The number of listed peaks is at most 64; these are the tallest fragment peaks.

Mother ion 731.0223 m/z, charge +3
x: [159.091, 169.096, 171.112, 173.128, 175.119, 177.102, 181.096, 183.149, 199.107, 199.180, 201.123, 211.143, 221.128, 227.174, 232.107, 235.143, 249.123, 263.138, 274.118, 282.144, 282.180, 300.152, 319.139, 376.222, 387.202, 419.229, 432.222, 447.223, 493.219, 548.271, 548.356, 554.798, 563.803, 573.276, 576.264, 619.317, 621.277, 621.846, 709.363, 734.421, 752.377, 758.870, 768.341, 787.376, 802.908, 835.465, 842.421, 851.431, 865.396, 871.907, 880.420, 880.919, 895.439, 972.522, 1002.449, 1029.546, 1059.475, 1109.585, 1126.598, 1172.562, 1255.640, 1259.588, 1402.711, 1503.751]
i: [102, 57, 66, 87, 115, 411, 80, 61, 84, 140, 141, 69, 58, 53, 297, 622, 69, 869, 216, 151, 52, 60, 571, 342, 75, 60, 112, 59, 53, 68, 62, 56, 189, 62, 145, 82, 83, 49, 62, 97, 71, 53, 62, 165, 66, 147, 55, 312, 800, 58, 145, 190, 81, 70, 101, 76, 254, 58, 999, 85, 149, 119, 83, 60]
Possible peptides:
1. [Carbamidomethyl]-FNIWGGSLSLGHPFGATGC[Carbamidomethyl]R: 0.70
Measured neutral mass: 2190.045 Da
Peak annotations: 175.119 [y(1)], 493.219 [y(4)], 621.277 [y(6)], 768.341 [y(7)], 865.396 [y(8)], 1002.449 [y(9)], 1059.475 [y(10)], 1172.562 [y(11)], 1259.588 [y(12)], 758.870 [y(15)^2+], 787.376 [y(16)^2+], 880.420 [y(17)^2+], 319.139 [b(2)], 432.222 [b(3)], 274.118 [y(5)-NH3^2+], 871.907 [y(17)-NH3^2+], 177.102 [a(1)], 159.091 [immonium W], 880.919 [y(17)^2+ 13C]

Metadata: Sample species: Mus musculus. The sample: genotype: wild type. Enzyme used for proteolysis: trypsin. The peptide ions were fragmented by HCD; the mass spectrometer was Q Exactive Plus.